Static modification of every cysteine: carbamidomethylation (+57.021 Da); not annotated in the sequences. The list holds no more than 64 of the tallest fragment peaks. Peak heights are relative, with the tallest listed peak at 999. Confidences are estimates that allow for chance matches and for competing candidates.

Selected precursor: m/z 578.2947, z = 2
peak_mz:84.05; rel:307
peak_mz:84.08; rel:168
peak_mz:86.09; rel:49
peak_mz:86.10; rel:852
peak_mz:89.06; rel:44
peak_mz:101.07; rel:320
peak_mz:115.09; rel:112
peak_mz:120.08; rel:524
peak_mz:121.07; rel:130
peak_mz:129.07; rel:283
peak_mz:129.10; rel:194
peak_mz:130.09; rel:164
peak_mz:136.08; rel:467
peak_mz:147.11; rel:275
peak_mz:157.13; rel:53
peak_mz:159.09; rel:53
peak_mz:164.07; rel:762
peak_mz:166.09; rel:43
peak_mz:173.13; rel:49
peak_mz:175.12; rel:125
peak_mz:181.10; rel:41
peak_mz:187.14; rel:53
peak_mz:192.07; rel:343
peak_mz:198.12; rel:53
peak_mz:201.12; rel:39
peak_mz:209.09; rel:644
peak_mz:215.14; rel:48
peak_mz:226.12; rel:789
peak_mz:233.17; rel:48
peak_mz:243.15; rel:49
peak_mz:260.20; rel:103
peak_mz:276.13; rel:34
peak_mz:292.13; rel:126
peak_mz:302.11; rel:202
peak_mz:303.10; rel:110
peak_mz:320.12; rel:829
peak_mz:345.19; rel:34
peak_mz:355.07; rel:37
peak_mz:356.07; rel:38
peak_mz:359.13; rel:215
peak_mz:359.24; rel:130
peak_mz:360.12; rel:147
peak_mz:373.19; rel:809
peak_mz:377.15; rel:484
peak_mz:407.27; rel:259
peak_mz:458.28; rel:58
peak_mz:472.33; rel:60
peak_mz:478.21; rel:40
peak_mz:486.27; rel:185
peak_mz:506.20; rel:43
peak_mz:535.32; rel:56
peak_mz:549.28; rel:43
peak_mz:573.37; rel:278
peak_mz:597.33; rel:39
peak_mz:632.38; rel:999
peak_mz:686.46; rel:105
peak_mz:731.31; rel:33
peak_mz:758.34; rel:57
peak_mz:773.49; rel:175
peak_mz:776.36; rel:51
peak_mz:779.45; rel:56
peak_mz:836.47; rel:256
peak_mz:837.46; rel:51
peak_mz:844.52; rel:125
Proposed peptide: [Formyl]-YQGFPQFIK
Match probability: 0.80
Runners-up: something else (0.20)
Neutral mass: 1154.575 Da
Fragment assignments:
* 84.05 = Imm-Q-NH3
* 84.08 = Imm-K-NH3
* 86.10 = Imm-L/I
* 101.07 = Imm-Q
* 120.08 = Imm-F
* 129.10 = y1-H2O
* 130.09 = y1-NH3
* 136.08 = Imm-Y
* 147.11 = y1
* 164.07 = a1
* 192.07 = b1
* 198.12 = int. PQ-CO
* 226.12 = int. PQ
* 260.20 = y2
* 276.13 = int. QF
* 292.13 = a2
* 302.11 = b2-H2O
* 303.10 = b2-NH3
* 320.12 = b2
* 359.13 = b3-H2O
* 360.12 = b3-NH3
* 373.19 = int. FPQ
* 377.15 = b3
* 407.27 = y3
* 486.27 = int. PQFI
* 506.20 = b4-H2O
* 535.32 = y4
* 632.38 = y5
* 731.31 = b6-H2O
* 779.45 = y6
* 836.47 = y7

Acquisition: The sample derives from Sordaria macrospora. Experimental condition: genotype: wild type; medium: SWG medium. Digestion enzyme: trypsin. Note that the data were acquired on Q Exactive HF with HCD fragmentation.